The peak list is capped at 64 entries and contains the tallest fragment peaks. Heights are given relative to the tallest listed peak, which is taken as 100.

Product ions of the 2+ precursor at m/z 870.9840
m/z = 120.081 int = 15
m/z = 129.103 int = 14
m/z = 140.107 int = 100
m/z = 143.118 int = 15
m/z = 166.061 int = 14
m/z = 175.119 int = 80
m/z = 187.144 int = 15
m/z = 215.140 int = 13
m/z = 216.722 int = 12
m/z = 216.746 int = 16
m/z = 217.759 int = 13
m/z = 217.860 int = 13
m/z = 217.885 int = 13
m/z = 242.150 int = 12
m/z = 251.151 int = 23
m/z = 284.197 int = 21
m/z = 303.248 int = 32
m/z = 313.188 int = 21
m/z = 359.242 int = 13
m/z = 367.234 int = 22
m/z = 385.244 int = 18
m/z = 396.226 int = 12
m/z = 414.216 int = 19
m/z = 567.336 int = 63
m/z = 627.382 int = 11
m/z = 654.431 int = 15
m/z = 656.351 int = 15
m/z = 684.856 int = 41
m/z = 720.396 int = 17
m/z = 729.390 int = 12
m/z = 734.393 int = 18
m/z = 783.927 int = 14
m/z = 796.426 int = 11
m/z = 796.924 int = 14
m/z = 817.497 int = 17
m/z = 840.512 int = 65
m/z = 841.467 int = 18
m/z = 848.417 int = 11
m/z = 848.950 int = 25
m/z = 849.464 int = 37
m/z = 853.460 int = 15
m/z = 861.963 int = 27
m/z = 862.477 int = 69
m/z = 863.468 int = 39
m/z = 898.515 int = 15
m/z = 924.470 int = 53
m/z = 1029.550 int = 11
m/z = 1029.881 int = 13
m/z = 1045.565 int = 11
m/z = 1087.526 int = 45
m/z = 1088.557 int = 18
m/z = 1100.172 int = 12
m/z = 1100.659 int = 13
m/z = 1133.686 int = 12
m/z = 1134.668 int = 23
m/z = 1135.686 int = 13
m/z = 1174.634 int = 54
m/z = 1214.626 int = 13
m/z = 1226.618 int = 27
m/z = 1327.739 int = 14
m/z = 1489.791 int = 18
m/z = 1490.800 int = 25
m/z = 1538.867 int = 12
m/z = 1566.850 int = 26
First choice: GLLTIRYPMEHGVVR [0.99]
Modifications: none | Formula: C78H129N23O20S | Monoisotopic mass: 1739.9505 Da | Matched intensity: 44% | Bond coverage: 10 of 14 | Species: Homo sapiens | Residues whose order the peaks leave open: G1-L3, I5-R6, M9-E10
Fragment ions:
* 175.119 = y1
* 862.477 = precursor-NH3(2+)
* 567.336 = y5
* 1174.634 = b10
* 924.470 = y8
* 1087.526 = y9
* 684.856 = b12(2+)
* 1226.618 = y10-NH3
* 1566.850 = b14
* 367.234 = b4-H2O
* 284.197 = b3
* 414.216 = y7(2+)
* 734.393 = b13(2+)
* 385.244 = b4
* 817.497 = b7
* 143.118 = a2
* 656.351 = b11(2+)
* 187.144 = internal LT-CO
* 654.431 = b6
* 783.927 = b14(2+)
* 215.140 = internal LT
* 729.390 = y12(2+)

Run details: The biological material was derived from Homo sapiens. Conditions of this sample: strain: U2OS; material: cells (histone gel bands from total extract). Digestion was done with trypsin. For these measurements the instrument was Q Exactive HF and fragmentation was done by HCD.